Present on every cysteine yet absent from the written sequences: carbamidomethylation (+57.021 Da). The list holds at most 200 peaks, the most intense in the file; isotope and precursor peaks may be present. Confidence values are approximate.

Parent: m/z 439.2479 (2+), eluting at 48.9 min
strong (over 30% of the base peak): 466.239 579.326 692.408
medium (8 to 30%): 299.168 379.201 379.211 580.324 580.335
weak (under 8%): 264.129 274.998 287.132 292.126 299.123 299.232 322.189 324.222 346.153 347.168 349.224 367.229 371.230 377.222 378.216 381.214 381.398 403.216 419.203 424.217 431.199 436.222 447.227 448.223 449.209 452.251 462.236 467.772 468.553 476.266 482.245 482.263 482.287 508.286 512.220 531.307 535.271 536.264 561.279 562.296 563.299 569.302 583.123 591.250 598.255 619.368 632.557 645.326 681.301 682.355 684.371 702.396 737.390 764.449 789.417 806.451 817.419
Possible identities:
  ANLISGFR (prob. 99%)
Calculated mass: 876.4818 Da; Precursor mass error: -0.6 ppm; Bond coverage: 6 of 7; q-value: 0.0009; Source protein: SusC-like TonB-dependent receptor (Fjoh_0403, A5FMY7); Location: 436-443; Species: Flavobacterium johnsoniae; Cleavage: one end was not made by the enzyme; Order taken from the database: F7-R8
Annotated peaks:
* 299.168 = b3
* 322.189 = y2
* 371.230 = internal-LISG
* 379.211 = y3
* 448.223 = y4-H2O
* 449.209 = y4-NH3
* 466.239 = y4
* 482.263 = b5-NH3
* 562.296 = y5-NH3
* 579.326 = y5
* 692.408 = y6
* 789.417 = y7-NH3
* 806.451 = y7

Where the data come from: The material is from Flavobacterium johnsoniae. Experimental condition: medium: CYE medium. The proteins had been digested by trypsin. Analysis was carried out on timsTOF Pro.